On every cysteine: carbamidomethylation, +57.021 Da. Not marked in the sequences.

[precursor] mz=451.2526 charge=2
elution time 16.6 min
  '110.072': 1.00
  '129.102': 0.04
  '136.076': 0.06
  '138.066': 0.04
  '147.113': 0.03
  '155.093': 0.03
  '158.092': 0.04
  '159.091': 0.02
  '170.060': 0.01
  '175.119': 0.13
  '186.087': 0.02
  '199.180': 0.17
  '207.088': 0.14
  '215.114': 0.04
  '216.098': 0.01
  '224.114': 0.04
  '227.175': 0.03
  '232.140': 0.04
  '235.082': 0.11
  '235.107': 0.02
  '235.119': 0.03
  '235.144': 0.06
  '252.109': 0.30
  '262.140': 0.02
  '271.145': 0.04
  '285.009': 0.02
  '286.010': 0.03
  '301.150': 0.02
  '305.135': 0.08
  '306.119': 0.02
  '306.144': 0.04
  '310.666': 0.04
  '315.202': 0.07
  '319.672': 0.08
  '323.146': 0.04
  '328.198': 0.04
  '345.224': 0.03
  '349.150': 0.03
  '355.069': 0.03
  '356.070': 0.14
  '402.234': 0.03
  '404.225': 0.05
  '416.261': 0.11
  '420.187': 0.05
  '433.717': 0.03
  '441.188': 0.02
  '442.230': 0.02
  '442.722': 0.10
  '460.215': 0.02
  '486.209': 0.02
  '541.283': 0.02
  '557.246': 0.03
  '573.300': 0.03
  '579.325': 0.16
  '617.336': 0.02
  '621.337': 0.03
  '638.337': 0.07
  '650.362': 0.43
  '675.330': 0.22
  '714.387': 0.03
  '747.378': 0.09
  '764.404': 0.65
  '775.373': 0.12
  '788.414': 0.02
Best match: LISGESPAK
Chance of being right: 0.90
Molecular formula: C39H68N10O14
Theoretical neutral mass: 900.4916 Da
Mass error: -1.1 ppm
Share of listed intensity explained: 11%
Source protein: Inorganic pyrophosphatase (A0A0F7SJ82)
Neutral mass: 900.491 Da
Ion assignments:
  '110.072': 1.00 [unassigned]
  '129.102': 0.04 [y1-H2O]
  '136.076': 0.06 [unassigned]
  '138.066': 0.04 [unassigned]
  '147.113': 0.03 [y1]
  '155.093': 0.03 [unassigned]
  '158.092': 0.04 [unassigned]
  '159.091': 0.02 [unassigned]
  '170.060': 0.01 [unassigned]
  '175.119': 0.13 [unassigned]
  '186.087': 0.02 [unassigned]
  '199.180': 0.17 [a2]
  '207.088': 0.14 [unassigned]
  '215.114': 0.04 [unassigned]
  '216.098': 0.01 [unassigned]
  '224.114': 0.04 [unassigned]
  '227.175': 0.03 [b2]
  '232.140': 0.04 [unassigned]
  '235.082': 0.11 [unassigned]
  '235.107': 0.02 [unassigned]
  '235.119': 0.03 [unassigned]
  '235.144': 0.06 [unassigned]
  '252.109': 0.30 [unassigned]
  '262.140': 0.02 [unassigned]
  '271.145': 0.04 [unassigned]
  '285.009': 0.02 [unassigned]
  '286.010': 0.03 [unassigned]
  '301.150': 0.02 [unassigned]
  '305.135': 0.08 [unassigned]
  '306.119': 0.02 [unassigned]
  '306.144': 0.04 [unassigned]
  '310.666': 0.04 [unassigned]
  '315.202': 0.07 [y3]
  '319.672': 0.08 [unassigned]
  '323.146': 0.04 [unassigned]
  '328.198': 0.04 [unassigned]
  '345.224': 0.03 [unassigned]
  '349.150': 0.03 [unassigned]
  '355.069': 0.03 [unassigned]
  '356.070': 0.14 [unassigned]
  '402.234': 0.03 [y4]
  '404.225': 0.05 [unassigned]
  '416.261': 0.11 [unassigned]
  '420.187': 0.05 [unassigned]
  '433.717': 0.03 [unassigned]
  '441.188': 0.02 [unassigned]
  '442.230': 0.02 [unassigned]
  '442.722': 0.10 [unassigned]
  '460.215': 0.02 [unassigned]
  '486.209': 0.02 [unassigned]
  '541.283': 0.02 [unassigned]
  '557.246': 0.03 [unassigned]
  '573.300': 0.03 [unassigned]
  '579.325': 0.16 [unassigned]
  '617.336': 0.02 [unassigned]
  '621.337': 0.03 [unassigned]
  '638.337': 0.07 [unassigned]
  '650.362': 0.43 [unassigned]
  '675.330': 0.22 [y7]
  '714.387': 0.03 [unassigned]
  '747.378': 0.09 [unassigned]
  '764.404': 0.65 [unassigned]
  '775.373': 0.12 [unassigned]
  '788.414': 0.02 [y8]
Further peaks fit a co-eluting peptide: HNAYAIGR/2 at m/z 451.24, with 175.119 [y1]; 232.140 [y2]; 252.109 [b2]; 323.146 [b3]; 345.224 [y3]; 416.261 [y4]; 486.209 [b4]; 557.246 [b5]; 579.325 [y5]; 650.362 [y6]; 764.404 [y7]

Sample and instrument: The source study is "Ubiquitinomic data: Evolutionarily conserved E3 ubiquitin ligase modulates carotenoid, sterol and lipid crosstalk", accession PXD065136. Organism of origin: Phaffia rhodozyma. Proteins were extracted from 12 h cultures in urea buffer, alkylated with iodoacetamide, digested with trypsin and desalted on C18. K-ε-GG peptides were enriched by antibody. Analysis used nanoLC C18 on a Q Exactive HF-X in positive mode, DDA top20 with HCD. Experimental condition: strain: CBS 6938; material: cells; time: 12 h culture; extract: K-ε-GG ubiquitin remnant peptide enrichment. Enzyme used for proteolysis: trypsin. The mass spectrometer used was Q Exactive HF-X, with HCD as the fragmentation method.